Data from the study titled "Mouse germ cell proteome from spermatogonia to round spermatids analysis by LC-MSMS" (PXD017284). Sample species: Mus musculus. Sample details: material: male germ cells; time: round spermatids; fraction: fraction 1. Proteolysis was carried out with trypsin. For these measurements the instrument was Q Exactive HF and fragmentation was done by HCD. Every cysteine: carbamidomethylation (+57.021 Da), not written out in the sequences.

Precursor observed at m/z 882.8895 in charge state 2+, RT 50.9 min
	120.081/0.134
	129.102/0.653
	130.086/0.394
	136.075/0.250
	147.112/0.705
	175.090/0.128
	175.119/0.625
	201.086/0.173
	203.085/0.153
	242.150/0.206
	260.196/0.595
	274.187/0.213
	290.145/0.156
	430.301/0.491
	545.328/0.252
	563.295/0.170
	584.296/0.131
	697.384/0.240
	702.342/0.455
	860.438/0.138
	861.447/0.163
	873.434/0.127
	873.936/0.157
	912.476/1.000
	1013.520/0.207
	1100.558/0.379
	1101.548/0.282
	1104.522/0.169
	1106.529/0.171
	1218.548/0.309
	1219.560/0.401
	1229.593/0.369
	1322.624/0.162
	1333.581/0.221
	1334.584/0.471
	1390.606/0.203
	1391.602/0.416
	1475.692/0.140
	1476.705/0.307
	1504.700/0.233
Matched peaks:
| m/z | ion |
|---|---|
| 175.12 | y1 |
| 290.15 | y2 |
| 702.34 | y6 |
| 912.48 | y8 |
| 1013.52 | y9 |
| 1100.56 | y10 |
| 1229.59 | y11 |
| 203.09 | b2 |
| 175.09 | a2 |
Call: MADSMESTPLPSVEDR 99%
PTMs: none
Calculated mass: 1763.7706 Da
Mass error: -3.5 ppm
Explained intensity: 29%
Cleavages seen: 8 of 15
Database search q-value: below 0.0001
Protein match: Coiled-coil domain-containing protein 77 (Ccdc77, Q9CZH8)
Protein's organism: Mus musculus